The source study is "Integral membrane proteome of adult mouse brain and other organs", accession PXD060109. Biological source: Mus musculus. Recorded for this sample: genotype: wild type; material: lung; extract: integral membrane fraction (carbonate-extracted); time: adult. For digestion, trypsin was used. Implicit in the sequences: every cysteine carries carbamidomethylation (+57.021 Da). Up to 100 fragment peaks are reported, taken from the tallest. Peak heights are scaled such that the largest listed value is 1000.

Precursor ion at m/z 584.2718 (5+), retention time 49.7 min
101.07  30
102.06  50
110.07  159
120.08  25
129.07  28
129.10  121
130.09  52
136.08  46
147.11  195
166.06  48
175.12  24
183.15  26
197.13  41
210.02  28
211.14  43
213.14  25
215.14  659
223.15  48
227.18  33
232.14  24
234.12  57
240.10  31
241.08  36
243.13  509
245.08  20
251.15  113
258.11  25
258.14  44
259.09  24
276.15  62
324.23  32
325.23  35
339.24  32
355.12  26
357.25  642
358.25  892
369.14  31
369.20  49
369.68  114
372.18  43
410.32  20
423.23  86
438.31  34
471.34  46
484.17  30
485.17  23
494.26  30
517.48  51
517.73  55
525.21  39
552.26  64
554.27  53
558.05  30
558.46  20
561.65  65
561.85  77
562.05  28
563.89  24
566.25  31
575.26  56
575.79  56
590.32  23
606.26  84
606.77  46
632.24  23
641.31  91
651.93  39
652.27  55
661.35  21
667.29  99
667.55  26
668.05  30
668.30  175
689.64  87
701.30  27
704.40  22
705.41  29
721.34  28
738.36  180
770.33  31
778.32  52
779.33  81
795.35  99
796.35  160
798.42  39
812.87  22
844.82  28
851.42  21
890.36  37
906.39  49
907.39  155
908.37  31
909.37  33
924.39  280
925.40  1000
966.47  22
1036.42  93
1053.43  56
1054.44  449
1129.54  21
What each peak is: y1 = 175.12, y2 = 232.14, y3 = 369.20, y5 = 554.27, y6 = 641.31, y7 = 738.36, y7++ = 369.68, y9 = 966.47, y10 = 1129.54, y24^5 = 561.65, b2 = 251.15, b4 = 494.26, b17+++ = 689.64, y7-NH3 = 721.34, a2 = 223.15, imm Q = 101.07, imm H = 110.07, imm F = 120.08, imm Y = 136.08, y24^5 13C = 561.85, y24^5 13C2 = 562.05
Candidate: LHKDDRDANFHCAAHYDLPSGQHGR
ID confidence: 90%
Modifications: only the fixed ones; Formula: C123H181N43O39S; Theoretical neutral mass: 2916.3223 Da; Cleavages seen: 12 of 24; Source protein: Basal cell adhesion molecule (Bcam, Q9R069); Location: 219-243; Taxon: Mus musculus; Observed mass: 2916.323 Da; Residues whose order the peaks leave open: K3-D4, D5-H15, G21-Q22
Likely co-fragmented peptide: LEEQDEFEK, charge 2, m/z 583.76; its peaks: y1 = 147.11, b2 = 243.13, y2 = 276.15, b3 = 372.18, y4 = 552.26, y5 = 667.29, y6 = 795.35, y7 = 924.39, y8 = 1053.43